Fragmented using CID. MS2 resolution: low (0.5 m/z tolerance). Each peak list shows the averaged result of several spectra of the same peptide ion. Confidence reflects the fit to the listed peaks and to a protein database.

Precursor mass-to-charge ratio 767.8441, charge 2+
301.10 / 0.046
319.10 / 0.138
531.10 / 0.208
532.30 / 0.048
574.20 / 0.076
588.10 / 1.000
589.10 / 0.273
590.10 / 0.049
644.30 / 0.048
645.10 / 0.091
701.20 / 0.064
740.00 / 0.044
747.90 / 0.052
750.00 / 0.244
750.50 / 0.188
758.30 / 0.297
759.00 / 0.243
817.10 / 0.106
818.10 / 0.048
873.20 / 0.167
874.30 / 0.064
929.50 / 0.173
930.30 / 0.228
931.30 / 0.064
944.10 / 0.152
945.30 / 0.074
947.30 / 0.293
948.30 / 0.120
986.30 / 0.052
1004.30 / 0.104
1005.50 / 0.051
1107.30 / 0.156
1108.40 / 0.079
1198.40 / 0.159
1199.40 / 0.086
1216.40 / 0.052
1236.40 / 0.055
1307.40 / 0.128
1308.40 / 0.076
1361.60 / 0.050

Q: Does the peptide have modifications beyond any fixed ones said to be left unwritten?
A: No modification to report.

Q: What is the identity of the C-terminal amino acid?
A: H (histidine).

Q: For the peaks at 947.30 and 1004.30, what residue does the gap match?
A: The interval measures 57.00 and matches glycine (G), residue mass 57.02.

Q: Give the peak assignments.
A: {"y(2)+": 319.10, "y(4)+": 531.10, "y(5)+": 588.10, "y(6)+": 701.20, "y(7)+": 758.30, "y(8)+": 873.20, "y(9)+": 944.10, "y(10)+": 1107.30, "y(11)+": 1236.40, "y(12)+": 1307.40, "b(9)+": 947.30, "b(10)+": 1004.30, "b(12)+": 1216.40, "y(2)-H2O+": 301.10, "b(5)-NH3+": 574.20, "b(6)-H2O+": 644.30, "b(8)-NH3+": 817.10, "b(9)-NH3+": 930.30, "b(10)-H2O+": 986.30, "b(12)-H2O+": 1198.40, "b(13)-H2O+": 1361.60, "b(6)-NH3+ or y(12)-H2O++": 645.10, "precursor-H2O++": 759.00, "y(5)+ isotope": 589.10, "b(8)-NH3+ isotope": 818.10, "y(8)+ isotope": 874.30, "b(9)-NH3+ isotope": 931.30, "b(9)+ isotope": 948.30, "y(10)+ isotope": 1108.40, "y(12)+ isotope": 1308.40}

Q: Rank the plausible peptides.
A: QVAEYADGIGPDYH
Certainty: firm

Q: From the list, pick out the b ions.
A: b9, b10 and b12.

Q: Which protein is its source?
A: Glycerophosphodiester phosphodiesterase, periplasmic (glpQ, P09394), residues 269 to 282.

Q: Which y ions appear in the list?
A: y2, y4, y5, y6, y7, y8, y9, y10, y11 and y12.